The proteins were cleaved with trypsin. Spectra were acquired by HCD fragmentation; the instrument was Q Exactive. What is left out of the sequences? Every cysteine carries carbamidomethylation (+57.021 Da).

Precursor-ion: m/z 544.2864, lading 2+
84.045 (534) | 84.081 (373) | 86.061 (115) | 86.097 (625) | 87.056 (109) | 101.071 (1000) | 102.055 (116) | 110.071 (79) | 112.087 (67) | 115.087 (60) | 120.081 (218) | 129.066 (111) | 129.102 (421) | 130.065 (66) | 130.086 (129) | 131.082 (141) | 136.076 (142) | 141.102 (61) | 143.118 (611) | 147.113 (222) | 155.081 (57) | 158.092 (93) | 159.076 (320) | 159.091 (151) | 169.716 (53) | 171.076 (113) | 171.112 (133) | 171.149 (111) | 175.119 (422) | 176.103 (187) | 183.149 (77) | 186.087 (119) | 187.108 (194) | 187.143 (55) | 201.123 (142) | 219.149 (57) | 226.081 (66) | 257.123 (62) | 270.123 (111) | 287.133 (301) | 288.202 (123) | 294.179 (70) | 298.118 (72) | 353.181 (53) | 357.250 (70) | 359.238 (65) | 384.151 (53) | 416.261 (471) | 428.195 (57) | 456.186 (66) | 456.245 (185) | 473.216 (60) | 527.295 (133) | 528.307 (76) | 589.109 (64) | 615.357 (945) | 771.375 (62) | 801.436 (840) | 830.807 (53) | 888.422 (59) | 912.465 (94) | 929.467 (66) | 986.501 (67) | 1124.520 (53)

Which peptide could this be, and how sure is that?
TGQWAQGALR, probability 99%

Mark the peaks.
  84.045 immonium Q-NH3
  86.097 immonium L/I
  101.071 immonium Q
  112.087 immonium R-NH3
  129.066 int GA
  131.082 a2
  158.092 y1-NH3
  159.076 b2
  159.091 immonium W
  175.119 y1
  186.087 int GQ
  257.123 int AQG
  287.133 b3
  288.202 y2
  359.238 y3
  416.261 y4
  456.186 b4-NH3
  473.216 b4
  527.295 y5-NH3
  615.357 y6
  801.436 y7
  912.465 y8-NH3

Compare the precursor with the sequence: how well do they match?
Taking 544.2858 as the calculated m/z, the error equals +1.1 ppm.

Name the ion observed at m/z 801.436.
Ion y7 is the peak at m/z 801.436: the last 7 residues (WAQGALR), charge 1+.

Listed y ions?
y1, y2, y3, y4, y6 and y7.